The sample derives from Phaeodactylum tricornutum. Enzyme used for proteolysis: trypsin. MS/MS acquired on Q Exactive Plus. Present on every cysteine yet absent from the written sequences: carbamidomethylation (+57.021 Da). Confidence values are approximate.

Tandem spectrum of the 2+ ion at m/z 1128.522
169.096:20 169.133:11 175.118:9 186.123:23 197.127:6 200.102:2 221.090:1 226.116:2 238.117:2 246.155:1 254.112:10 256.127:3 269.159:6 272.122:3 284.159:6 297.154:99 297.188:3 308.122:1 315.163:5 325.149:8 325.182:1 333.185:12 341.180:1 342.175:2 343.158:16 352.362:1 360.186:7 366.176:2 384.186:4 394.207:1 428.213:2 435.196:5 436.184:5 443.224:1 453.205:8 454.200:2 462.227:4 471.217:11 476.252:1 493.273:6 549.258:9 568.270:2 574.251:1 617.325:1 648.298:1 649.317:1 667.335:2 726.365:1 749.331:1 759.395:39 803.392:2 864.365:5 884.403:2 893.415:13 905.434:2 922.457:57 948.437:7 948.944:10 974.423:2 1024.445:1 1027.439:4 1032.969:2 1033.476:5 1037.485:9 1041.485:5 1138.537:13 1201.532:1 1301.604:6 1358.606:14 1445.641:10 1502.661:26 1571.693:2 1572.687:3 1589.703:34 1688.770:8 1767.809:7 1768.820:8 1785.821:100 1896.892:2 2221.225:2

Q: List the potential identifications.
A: SSPAQPVSGSGYTDYPLSESAR, confident, 99%

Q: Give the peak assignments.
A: 175.12 is y1, 246.16 is y2, 333.19 is y3, 462.23 is y4, 549.26 is y5, 759.40 is y7, 922.46 is y8, 1037.49 is y9, 1138.54 is y10, 1301.60 is y11, 1358.61 is y12, 1445.64 is y13, 1502.66 is y14, 1589.70 is y15, 1688.77 is y16, 1785.82 is y17, 893.42 is y17^2, 1041.49 is y20^2, 272.12 is b3, 343.16 is b4, 471.22 is b5, 568.27 is b6, 667.34 is b7, 905.43 is y8-NH3, 1571.69 is y15-H2O, 1572.69 is y15-NH3, 1767.81 is y17-H2O, 884.40 is y17-H2O^2, 948.44 is y18-H2O^2, 1032.97 is y20-NH3^2, 254.11 is b3-H2O, 325.15 is b4-H2O, 453.21 is b5-H2O, 1201.53 is b13-H2O, 315.16 is a4, 443.22 is a5, 169.10 is internal-PA, 169.13 is internal-PV-CO, 197.13 is internal-PV, 200.10 is internal-AQ, 221.09 is internal-GY, 226.12 is internal-QP, 238.12 is internal-SPA-H2O, 256.13 is internal-SPA, 284.16 is internal-PVS, 297.15 is internal-PAQ, 308.12 is internal-SGY, 341.18 is internal-PVSG, 384.19 is internal-SPAQ, 394.21 is internal-PAQP, 428.21 is internal-PVSGS, 493.27 is internal-PAQPV, 948.94 is y18-H2O^2 iso1, 1033.48 is y20-NH3^2 iso1, 1768.82 is y17-H2O iso1

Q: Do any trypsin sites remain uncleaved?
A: The peptide contains none.

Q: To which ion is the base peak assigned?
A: m/z 1785.821 = y17; the last 17 residues (PVSGSGYTDYPLSESAR), charge 1+.